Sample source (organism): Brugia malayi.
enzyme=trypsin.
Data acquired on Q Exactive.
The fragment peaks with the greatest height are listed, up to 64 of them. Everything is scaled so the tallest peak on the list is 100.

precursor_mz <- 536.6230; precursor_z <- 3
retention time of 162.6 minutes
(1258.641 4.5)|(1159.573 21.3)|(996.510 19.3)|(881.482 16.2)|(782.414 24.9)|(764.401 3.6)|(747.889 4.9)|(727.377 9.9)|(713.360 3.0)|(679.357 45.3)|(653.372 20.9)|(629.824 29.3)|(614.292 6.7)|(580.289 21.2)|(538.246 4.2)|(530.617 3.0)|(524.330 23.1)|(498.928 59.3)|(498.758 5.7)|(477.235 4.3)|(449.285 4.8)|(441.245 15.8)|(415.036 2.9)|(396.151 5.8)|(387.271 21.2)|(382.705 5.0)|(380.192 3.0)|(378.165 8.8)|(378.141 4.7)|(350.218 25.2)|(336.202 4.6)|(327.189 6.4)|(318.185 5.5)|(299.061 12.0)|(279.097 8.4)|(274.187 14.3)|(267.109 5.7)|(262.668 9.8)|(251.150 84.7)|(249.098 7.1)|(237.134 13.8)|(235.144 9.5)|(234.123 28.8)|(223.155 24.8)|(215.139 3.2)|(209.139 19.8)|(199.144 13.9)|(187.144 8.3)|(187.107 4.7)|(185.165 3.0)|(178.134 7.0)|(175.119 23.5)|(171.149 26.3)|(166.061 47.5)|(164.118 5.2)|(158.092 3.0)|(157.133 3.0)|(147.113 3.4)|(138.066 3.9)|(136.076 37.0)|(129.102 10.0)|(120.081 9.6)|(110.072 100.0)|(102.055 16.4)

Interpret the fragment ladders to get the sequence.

Precursor neutral mass is 1606.847 Da (m/z 536.6230, charge state 3+).

y ladder from the C-terminus, baseline water + proton = 19.018:
y1 175.119: +156.101 = R
y2 274.187: +99.068 = V
y3 387.271: +113.084 = L/I
y4 524.330: +137.059 = H
y5 653.372: +129.042 = E
y6 782.414: +129.042 = E
y7 881.482: +99.068 = V
y8 996.510: +115.028 = D
y9 1159.573: +163.063 = Y
y10 1258.641: +99.068 = V
Delta (MH+ - last y): 349.21 = an unread stretch

b ladder, starting at 1.007 for a proton, read from the N-terminus:
b2 251.150: +250.143 = tentatively H + L/I, order unknown
b3 350.218: +99.068 = V
b4 449.285: +99.067 = V
b6 727.377: +278.092 = tentatively D + Y, or F + M, or M + M(+15.99), order unknown

What the steps support is [250.143]VVYDVEEHLVR; they leave the rest open. Mass does not tell L from I, so L stands for either.

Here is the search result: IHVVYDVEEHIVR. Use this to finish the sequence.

IH accounts for the 250.143 gap (calc. 250.143).
The peptide's calculated mass is 1606.847 Da.

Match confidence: 0.99
Matched peaks: 110.072 [Imm-H] | 251.150 [b2] | 498.928 [y12^3] | 679.357 [y11^2] | 136.076 [Imm-Y] | 629.824 [y10^2] | 171.149 [VV-CO internal] | 350.218 [b3] | 782.414 [y6] | 223.155 [a2] | 175.119 [y1] | 524.330 [y4] | 1159.573 [y9] | 580.289 [y9^2] | 387.271 [y3] | 653.372 [y5] | 209.139 [HV-CO internal] | 996.510 [y8] | 102.055 [Imm-E] | 881.482 [y7] | 441.245 [y7^2] | 274.187 [y2] | 199.144 [VV internal] | 237.134 [HV internal] | 727.377 [b6] | 262.668 [y4^2] | 378.165 [VYD internal] | 279.097 [YD internal] | 249.098 [EH-H2O internal] | 327.189 [y5^2] | 396.151 [EEH internal] | 267.109 [EH internal] | 498.758 [y8^2] | 318.185 [y5-H2O^2] | 382.705 [y6-H2O^2] | 747.889 [y12^2] | 449.285 [b4] | 378.141 [EEH-H2O internal] | 336.202 [HVV internal] | 1258.641 [y10] | 477.235 [VVYD internal] | 764.401 [y6-H2O] | 380.192 [EHI internal] | 158.092 [y1-NH3] | 530.617 [p-H2O^3]